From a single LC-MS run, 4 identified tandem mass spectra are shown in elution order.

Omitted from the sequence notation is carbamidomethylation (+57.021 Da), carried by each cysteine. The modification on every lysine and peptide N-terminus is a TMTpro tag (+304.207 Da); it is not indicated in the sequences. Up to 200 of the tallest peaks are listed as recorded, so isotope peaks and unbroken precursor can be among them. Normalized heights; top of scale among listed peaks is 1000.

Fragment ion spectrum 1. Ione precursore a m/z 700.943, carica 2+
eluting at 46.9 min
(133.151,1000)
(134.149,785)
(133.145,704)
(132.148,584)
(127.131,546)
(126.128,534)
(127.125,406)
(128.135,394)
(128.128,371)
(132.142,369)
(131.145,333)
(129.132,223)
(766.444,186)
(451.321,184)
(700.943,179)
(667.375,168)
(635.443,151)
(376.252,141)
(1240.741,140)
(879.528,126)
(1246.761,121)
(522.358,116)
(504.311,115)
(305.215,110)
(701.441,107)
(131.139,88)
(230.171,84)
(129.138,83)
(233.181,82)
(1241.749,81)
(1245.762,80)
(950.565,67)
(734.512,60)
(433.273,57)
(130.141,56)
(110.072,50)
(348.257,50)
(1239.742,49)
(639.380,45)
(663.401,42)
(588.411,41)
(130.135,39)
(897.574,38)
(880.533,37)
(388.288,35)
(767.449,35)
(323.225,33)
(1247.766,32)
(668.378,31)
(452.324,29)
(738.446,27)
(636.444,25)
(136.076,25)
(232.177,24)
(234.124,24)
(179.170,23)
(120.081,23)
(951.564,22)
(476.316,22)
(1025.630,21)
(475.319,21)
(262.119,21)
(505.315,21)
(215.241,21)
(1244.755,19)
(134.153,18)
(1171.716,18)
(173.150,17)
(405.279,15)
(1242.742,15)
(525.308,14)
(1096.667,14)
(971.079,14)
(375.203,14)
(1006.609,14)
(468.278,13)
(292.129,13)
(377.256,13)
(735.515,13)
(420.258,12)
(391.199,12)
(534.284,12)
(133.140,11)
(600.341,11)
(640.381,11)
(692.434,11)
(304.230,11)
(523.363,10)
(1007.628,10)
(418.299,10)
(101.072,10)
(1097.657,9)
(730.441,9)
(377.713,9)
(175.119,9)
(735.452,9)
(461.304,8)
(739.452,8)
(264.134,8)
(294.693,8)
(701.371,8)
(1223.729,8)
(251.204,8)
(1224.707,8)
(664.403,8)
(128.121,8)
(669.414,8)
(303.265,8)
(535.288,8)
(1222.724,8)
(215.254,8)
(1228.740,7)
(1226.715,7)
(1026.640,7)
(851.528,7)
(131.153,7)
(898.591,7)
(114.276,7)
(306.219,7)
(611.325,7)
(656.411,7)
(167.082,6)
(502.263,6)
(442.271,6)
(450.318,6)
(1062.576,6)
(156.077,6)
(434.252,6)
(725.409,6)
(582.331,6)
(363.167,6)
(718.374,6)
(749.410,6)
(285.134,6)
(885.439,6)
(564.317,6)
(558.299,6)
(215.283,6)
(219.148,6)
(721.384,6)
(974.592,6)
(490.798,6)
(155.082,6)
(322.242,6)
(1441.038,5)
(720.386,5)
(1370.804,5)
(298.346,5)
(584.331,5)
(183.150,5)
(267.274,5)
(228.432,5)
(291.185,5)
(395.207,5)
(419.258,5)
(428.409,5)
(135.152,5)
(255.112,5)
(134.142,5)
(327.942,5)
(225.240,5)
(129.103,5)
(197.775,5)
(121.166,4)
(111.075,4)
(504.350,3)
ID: AQYVLAK
Reliability: 0.99
Theoretical neutral mass: 1399.8684 Da | Species: Homo sapiens | Precursor neutral mass: 1399.871 Da
Ion assignments: 451.321 -> y1, 522.358 -> y2, 635.443 -> y3, 734.512 -> y4, 897.574 -> y5, 1025.630 -> y6, 376.252 -> b1, 504.311 -> b2, 667.375 -> b3, 766.444 -> b4, 879.528 -> b5, 950.565 -> b6, 504.350 -> y2-H2O, 749.410 -> b4-NH3, 348.257 -> a1, 476.316 -> a2, 639.380 -> a3, 738.446 -> a4, 851.528 -> a5, 692.434 -> prec-NH3^2, 700.943 -> prec^2, 264.134 -> int QY-CO, 292.129 -> int QY, 391.199 -> int QYV, 101.072 -> imm(Q), 136.076 -> imm(Y), 305.215 -> tag ion, 126.128 -> reporter ion, 127.125 -> reporter ion, 127.131 -> reporter ion, 128.128 -> reporter ion, 128.135 -> reporter ion, 129.132 -> reporter ion, 129.138 -> reporter ion, 130.135 -> reporter ion, 130.141 -> reporter ion, 131.139 -> reporter ion, 131.145 -> reporter ion, 132.142 -> reporter ion, 132.148 -> reporter ion, 133.140 -> reporter ion, 133.145 -> reporter ion, 133.151 -> reporter ion, 134.142 -> reporter ion, 134.149 -> reporter ion, 134.153 -> reporter ion, 135.152 -> reporter ion, 306.219 -> tag ion M+1, 377.256 -> b1 M+1, 452.324 -> y1 M+1, 505.315 -> b2 M+1, 523.363 -> y2 M+1, 636.444 -> y3 M+1, 640.381 -> a3 M+1, 668.378 -> b3 M+1, 701.441 -> prec^2 M+1, 735.515 -> y4 M+1, 739.452 -> a4 M+1, 767.449 -> b4 M+1, 880.533 -> b5 M+1, 951.564 -> b6 M+1, 1026.640 -> y6 M+1

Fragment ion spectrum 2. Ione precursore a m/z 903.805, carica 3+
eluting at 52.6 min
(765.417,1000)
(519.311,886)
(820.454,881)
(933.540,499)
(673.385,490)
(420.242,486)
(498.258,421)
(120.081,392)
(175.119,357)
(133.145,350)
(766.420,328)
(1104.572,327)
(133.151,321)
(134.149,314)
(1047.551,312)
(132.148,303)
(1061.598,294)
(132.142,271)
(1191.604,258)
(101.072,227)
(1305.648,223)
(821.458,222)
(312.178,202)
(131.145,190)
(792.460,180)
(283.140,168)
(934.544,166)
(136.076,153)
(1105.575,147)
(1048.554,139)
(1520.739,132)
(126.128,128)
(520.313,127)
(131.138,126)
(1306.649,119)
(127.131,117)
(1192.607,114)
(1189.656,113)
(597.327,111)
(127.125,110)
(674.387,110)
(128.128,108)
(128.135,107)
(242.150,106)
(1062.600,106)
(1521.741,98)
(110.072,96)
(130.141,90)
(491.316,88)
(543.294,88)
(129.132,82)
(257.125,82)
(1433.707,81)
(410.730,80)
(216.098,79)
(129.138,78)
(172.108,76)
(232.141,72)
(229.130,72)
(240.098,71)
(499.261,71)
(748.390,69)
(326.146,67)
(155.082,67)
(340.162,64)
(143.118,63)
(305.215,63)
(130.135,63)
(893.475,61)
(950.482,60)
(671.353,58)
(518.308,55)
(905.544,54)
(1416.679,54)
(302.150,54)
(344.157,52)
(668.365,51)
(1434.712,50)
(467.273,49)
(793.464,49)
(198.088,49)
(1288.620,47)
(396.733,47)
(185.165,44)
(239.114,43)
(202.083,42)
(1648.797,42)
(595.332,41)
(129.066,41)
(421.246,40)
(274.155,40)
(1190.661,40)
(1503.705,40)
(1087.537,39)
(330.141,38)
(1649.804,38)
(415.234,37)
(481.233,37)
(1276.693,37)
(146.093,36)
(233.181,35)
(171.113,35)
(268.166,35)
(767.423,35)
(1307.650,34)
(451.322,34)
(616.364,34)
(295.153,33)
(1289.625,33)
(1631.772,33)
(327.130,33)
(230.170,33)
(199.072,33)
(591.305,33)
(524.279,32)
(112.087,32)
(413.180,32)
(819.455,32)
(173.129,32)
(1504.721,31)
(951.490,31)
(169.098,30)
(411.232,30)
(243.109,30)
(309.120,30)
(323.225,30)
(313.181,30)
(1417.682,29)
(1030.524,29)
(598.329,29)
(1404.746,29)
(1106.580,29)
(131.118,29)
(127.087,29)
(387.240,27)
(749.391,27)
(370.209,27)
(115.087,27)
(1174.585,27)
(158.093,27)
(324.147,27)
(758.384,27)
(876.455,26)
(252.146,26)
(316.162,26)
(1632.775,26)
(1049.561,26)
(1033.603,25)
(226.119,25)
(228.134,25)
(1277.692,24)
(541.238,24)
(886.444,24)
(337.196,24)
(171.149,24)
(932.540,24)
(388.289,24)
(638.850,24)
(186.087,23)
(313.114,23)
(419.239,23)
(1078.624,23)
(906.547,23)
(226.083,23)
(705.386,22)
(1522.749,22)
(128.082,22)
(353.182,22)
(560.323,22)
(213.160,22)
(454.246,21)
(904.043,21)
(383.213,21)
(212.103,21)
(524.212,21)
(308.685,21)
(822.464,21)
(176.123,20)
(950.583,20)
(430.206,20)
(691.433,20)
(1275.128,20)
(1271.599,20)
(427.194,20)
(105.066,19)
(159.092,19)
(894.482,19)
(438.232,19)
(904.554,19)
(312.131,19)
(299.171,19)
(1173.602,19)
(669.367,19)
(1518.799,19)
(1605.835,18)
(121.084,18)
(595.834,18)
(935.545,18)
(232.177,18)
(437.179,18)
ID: DVPGFLQQSQNSGPGQPAVWHR
Reliability: 0.99
Theoretical neutral mass: 2708.3744 Da | Species: Homo sapiens | Precursor neutral mass: 2708.393 Da
Ion assignments: 175.119 -> y1, 312.178 -> y2, 498.258 -> y3, 597.327 -> y4, 668.365 -> y5, 765.417 -> y6, 383.213 -> y6^2, 893.475 -> y7, 1047.551 -> y9, 524.279 -> y9^2, 1104.572 -> y10, 1191.604 -> y11, 1305.648 -> y12, 1433.707 -> y13, 1520.739 -> y14, 1648.797 -> y15, 420.242 -> b1, 519.311 -> b2, 616.364 -> b3, 673.385 -> b4, 820.454 -> b5, 933.540 -> b6, 1061.598 -> b7, 1189.656 -> b8, 1276.693 -> b9, 1404.746 -> b10, 1518.799 -> b11, 1605.835 -> b12, 158.093 -> y1-NH3, 295.153 -> y2-NH3, 481.233 -> y3-NH3, 748.390 -> y6-NH3, 876.455 -> y7-NH3, 1030.524 -> y9-NH3, 1087.537 -> y10-NH3, 1173.602 -> y11-H2O, 1174.585 -> y11-NH3, 1288.620 -> y12-NH3, 1416.679 -> y13-NH3, 1503.705 -> y14-NH3, 1631.772 -> y15-NH3, 491.316 -> a2, 792.460 -> a5, 905.544 -> a6, 1033.603 -> a7, 127.087 -> int PG-CO, 143.118 -> int AV-CO, 155.082 -> int PG, 169.098 -> int PA, 171.113 -> int AV, 186.087 -> int GQ, 198.088 -> int QS-H2O, 202.083 -> int NS, 212.103 -> int GPG, 216.098 -> int QS, 226.119 -> int QP, 229.130 -> int QQ-CO, 242.150 -> int LQ, 243.109 -> int QN, 257.125 -> int QQ, 268.166 -> int PAV, 283.140 -> int PGQ, 302.150 -> int PGF, 312.131 -> int SQN-H2O, 324.147 -> int WH, 326.146 -> int QQS-H2O, 330.141 -> int SQN, 340.162 -> int GPGQ, 344.157 -> int QQS, 370.209 -> int LQQ, 415.234 -> int PGFL, 454.246 -> int PAVW, 543.294 -> int PGFLQ, 591.305 -> int PAVWH, 671.353 -> int PGFLQQ, 101.072 -> imm(Q), 110.072 -> imm(H), 112.087 -> imm(R-NH3), 120.081 -> imm(F), 159.092 -> imm(W), 305.215 -> tag ion, 126.128 -> reporter ion, 127.125 -> reporter ion, 127.131 -> reporter ion, 128.128 -> reporter ion, 128.135 -> reporter ion, 129.132 -> reporter ion, 129.138 -> reporter ion, 130.135 -> reporter ion, 130.141 -> reporter ion, 131.138 -> reporter ion, 131.145 -> reporter ion, 132.142 -> reporter ion, 132.148 -> reporter ion, 133.145 -> reporter ion, 133.151 -> reporter ion, 134.149 -> reporter ion, 121.084 -> imm(F) M+1, 176.123 -> y1 M+1, 313.181 -> y2 M+1, 421.246 -> b1 M+1, 499.261 -> y3 M+1, 520.313 -> b2 M+1, 598.329 -> y4 M+1, 669.367 -> y5 M+1, 674.387 -> b4 M+1, 749.391 -> y6-NH3 M+1, 766.420 -> y6 M+1, 767.423 -> y6 M+2, 793.464 -> a5 M+1, 821.458 -> b5 M+1, 822.464 -> b5 M+2, 894.482 -> y7 M+1, 906.547 -> a6 M+1, 934.544 -> b6 M+1, 935.545 -> b6 M+2, 1048.554 -> y9 M+1, 1049.561 -> y9 M+2, 1062.600 -> b7 M+1, 1105.575 -> y10 M+1, 1106.580 -> y10 M+2, 1190.661 -> b8 M+1, 1192.607 -> y11 M+1, 1277.692 -> b9 M+1, 1289.625 -> y12-NH3 M+1, 1306.649 -> y12 M+1, 1307.650 -> y12 M+2, 1417.682 -> y13-NH3 M+1, 1434.712 -> y13 M+1, 1504.721 -> y14-NH3 M+1, 1521.741 -> y14 M+1, 1522.749 -> y14 M+2, 1632.775 -> y15-NH3 M+1, 1649.804 -> y15 M+1

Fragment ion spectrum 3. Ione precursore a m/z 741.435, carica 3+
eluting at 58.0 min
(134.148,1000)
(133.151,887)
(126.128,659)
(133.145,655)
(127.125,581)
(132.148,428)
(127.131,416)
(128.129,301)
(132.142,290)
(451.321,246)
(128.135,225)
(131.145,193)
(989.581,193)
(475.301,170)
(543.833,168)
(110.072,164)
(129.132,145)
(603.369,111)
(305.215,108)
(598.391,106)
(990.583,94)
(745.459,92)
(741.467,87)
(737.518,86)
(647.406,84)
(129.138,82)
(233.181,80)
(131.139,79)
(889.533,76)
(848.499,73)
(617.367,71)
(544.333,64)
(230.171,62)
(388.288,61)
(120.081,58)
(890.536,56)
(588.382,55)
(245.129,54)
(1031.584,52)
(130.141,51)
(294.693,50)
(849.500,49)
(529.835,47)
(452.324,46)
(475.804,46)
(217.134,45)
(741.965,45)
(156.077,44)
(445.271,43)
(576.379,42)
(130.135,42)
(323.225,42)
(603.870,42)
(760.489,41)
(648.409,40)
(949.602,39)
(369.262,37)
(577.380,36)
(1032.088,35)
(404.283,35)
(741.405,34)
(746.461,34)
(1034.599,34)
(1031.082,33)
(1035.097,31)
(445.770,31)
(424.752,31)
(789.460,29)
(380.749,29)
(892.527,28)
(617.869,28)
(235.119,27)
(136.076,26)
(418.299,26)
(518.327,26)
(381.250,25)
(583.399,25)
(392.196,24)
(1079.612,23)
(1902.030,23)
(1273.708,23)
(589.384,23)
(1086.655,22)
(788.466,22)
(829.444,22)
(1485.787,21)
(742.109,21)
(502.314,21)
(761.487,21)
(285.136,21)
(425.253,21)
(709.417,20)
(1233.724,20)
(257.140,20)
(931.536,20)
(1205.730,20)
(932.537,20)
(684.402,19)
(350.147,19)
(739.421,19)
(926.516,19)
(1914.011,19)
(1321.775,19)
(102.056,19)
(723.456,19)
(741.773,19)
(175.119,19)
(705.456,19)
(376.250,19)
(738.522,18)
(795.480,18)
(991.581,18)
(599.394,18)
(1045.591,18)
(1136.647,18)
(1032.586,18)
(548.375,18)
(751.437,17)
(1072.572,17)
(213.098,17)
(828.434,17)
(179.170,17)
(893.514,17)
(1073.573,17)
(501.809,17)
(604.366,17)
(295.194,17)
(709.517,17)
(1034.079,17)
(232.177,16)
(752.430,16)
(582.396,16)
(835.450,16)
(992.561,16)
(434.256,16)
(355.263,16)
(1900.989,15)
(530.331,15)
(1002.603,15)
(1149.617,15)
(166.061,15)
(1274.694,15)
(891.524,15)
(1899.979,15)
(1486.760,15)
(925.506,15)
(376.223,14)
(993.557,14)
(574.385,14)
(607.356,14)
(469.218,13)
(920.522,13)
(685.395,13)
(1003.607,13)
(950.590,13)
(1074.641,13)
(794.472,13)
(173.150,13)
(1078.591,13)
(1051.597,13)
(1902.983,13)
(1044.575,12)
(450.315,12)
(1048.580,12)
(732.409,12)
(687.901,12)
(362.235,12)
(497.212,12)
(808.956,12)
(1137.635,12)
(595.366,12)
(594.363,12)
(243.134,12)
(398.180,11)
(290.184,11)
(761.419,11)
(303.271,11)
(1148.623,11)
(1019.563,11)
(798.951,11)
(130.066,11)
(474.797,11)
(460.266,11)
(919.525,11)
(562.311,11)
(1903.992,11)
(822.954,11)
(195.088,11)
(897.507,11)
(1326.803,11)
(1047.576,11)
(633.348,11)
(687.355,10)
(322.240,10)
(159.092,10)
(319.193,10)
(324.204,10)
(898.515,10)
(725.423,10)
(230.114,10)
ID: KPDHFPFFFK
Reliability: 0.99
Theoretical neutral mass: 2221.2870 Da | Species: Homo sapiens | Precursor neutral mass: 2221.283 Da
Ion assignments: 451.321 -> y1, 598.391 -> y2, 745.459 -> y3, 892.527 -> y4, 989.581 -> y5, 1136.647 -> y6, 1273.708 -> y7, 1485.787 -> y9, 737.518 -> b1, 369.262 -> b1^2, 949.602 -> b3, 475.301 -> b3^2, 1086.655 -> b4, 543.833 -> b4^2, 1233.724 -> b5, 617.367 -> b5^2, 739.421 -> b7^2, 709.517 -> a1, 1205.730 -> a5, 217.134 -> int FP-CO, 245.129 -> int FP, 257.140 -> int HF-CO, 285.136 -> int HF, 350.147 -> int PDH, 392.196 -> int FPF, 497.212 -> int PDHF, 110.072 -> imm(H), 120.081 -> imm(F), 305.215 -> tag ion, 126.128 -> reporter ion, 127.125 -> reporter ion, 127.131 -> reporter ion, 128.129 -> reporter ion, 128.135 -> reporter ion, 129.132 -> reporter ion, 129.138 -> reporter ion, 130.135 -> reporter ion, 130.141 -> reporter ion, 131.139 -> reporter ion, 131.145 -> reporter ion, 132.142 -> reporter ion, 132.148 -> reporter ion, 133.145 -> reporter ion, 133.151 -> reporter ion, 134.148 -> reporter ion, 452.324 -> y1 M+1, 475.804 -> b3^2 M+1, 544.333 -> b4^2 M+1, 599.394 -> y2 M+1, 617.869 -> b5^2 M+1, 738.522 -> b1 M+1, 746.461 -> y3 M+1, 990.583 -> y5 M+1, 991.581 -> y5 M+2

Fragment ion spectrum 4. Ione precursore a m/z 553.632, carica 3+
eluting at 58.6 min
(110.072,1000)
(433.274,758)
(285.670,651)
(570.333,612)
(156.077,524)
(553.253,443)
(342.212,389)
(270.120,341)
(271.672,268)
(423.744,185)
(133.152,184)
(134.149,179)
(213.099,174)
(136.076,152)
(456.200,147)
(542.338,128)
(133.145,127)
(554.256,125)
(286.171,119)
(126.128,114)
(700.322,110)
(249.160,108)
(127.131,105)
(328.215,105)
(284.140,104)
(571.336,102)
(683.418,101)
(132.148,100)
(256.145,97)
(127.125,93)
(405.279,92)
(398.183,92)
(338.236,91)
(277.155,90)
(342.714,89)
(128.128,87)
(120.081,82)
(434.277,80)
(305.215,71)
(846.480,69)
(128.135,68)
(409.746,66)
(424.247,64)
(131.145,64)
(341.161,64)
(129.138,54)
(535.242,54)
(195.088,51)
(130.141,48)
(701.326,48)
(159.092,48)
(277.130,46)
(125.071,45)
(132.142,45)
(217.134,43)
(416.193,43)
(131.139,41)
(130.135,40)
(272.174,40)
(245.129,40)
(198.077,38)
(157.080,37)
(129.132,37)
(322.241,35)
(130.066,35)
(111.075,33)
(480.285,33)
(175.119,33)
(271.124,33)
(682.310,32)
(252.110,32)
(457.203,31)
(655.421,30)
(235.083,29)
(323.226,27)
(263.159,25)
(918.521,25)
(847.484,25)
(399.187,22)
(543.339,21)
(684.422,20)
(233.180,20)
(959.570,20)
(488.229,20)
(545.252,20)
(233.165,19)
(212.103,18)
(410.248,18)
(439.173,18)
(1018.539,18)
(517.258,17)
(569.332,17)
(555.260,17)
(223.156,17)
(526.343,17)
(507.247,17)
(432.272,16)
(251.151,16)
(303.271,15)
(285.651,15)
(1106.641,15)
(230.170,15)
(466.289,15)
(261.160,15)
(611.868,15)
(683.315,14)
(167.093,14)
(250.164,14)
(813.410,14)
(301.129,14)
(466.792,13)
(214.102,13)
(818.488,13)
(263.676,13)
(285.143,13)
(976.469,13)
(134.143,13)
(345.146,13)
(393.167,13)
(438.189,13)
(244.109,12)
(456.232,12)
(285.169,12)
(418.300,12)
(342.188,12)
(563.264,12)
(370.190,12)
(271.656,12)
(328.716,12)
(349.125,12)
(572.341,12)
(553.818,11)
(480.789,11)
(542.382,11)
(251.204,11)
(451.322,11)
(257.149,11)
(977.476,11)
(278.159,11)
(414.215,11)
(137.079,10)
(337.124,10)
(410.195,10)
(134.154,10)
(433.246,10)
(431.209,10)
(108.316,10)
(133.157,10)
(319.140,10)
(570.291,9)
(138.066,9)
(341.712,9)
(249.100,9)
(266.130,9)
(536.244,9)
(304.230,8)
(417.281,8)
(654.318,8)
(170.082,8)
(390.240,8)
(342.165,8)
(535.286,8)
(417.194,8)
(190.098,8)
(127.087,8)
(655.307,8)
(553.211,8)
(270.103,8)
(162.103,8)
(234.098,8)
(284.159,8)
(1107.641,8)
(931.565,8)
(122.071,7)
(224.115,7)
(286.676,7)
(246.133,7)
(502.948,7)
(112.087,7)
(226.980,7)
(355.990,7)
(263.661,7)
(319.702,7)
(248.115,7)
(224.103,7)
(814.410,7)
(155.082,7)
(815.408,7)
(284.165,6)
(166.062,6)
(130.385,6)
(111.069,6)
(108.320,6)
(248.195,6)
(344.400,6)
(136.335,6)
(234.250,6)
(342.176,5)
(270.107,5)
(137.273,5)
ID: QHLYIFPWGGH
Reliability: 0.99
Theoretical neutral mass: 1657.8690 Da | Species: Homo sapiens | Precursor neutral mass: 1657.874 Da
Ion assignments: 156.077 -> y1, 213.099 -> y2, 270.120 -> y3, 456.200 -> y4, 277.130 -> y5^2, 700.322 -> y6, 813.410 -> y7, 976.469 -> y8, 433.274 -> b1, 570.333 -> b2, 285.670 -> b2^2, 683.418 -> b3, 342.212 -> b3^2, 846.480 -> b4, 423.744 -> b4^2, 959.570 -> b5, 480.285 -> b5^2, 1106.641 -> b6, 138.066 -> y1-H2O, 195.088 -> y2-H2O, 252.110 -> y3-H2O, 438.189 -> y4-H2O, 277.155 -> b2-NH3^2, 405.279 -> a1, 542.338 -> a2, 655.421 -> a3, 818.488 -> a4, 931.565 -> a5, 217.134 -> int FP-CO, 223.156 -> int HL-CO, 233.165 -> int IF-CO, 244.109 -> int WG, 245.129 -> int FP, 251.151 -> int HL, 256.145 -> int PW-CO, 261.160 -> int IF, 284.140 -> int PW, 301.129 -> int WGG, 341.161 -> int PWG, 390.240 -> int LYI, 398.183 -> int PWGG, 414.215 -> int HLY, 431.209 -> int FPW, 488.229 -> int FPWG, 110.072 -> imm(H), 120.081 -> imm(F), 136.076 -> imm(Y), 159.092 -> imm(W), 305.215 -> tag ion, 126.128 -> reporter ion, 127.125 -> reporter ion, 127.131 -> reporter ion, 128.128 -> reporter ion, 128.135 -> reporter ion, 129.132 -> reporter ion, 129.138 -> reporter ion, 130.135 -> reporter ion, 130.141 -> reporter ion, 131.139 -> reporter ion, 131.145 -> reporter ion, 132.142 -> reporter ion, 132.148 -> reporter ion, 133.145 -> reporter ion, 133.152 -> reporter ion, 133.157 -> reporter ion, 134.143 -> reporter ion, 134.149 -> reporter ion, 134.154 -> reporter ion, 111.075 -> imm(H) M+1, 137.079 -> imm(Y) M+1, 157.080 -> y1 M+1, 214.102 -> y2 M+1, 246.133 -> int FP M+1, 257.149 -> int PW-CO M+1, 271.124 -> y3 M+1, 285.143 -> int PW M+1, 286.171 -> b2^2 M+1, 286.676 -> b2^2 M+2, 342.165 -> int PWG M+1, 342.714 -> b3^2 M+1, 399.187 -> int PWGG M+1, 424.247 -> b4^2 M+1, 434.277 -> b1 M+1, 457.203 -> y4 M+1, 480.789 -> b5^2 M+1, 543.339 -> a2 M+1, 571.336 -> b2 M+1, 572.341 -> b2 M+2, 684.422 -> b3 M+1, 701.326 -> y6 M+1, 814.410 -> y7 M+1, 815.408 -> y7 M+2, 847.484 -> b4 M+1, 977.476 -> y8 M+1, 1107.641 -> b6 M+1

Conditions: The sample originates from Homo sapiens. Proteolysis: trypsin. Run on Q Exactive HF, fragmented with HCD.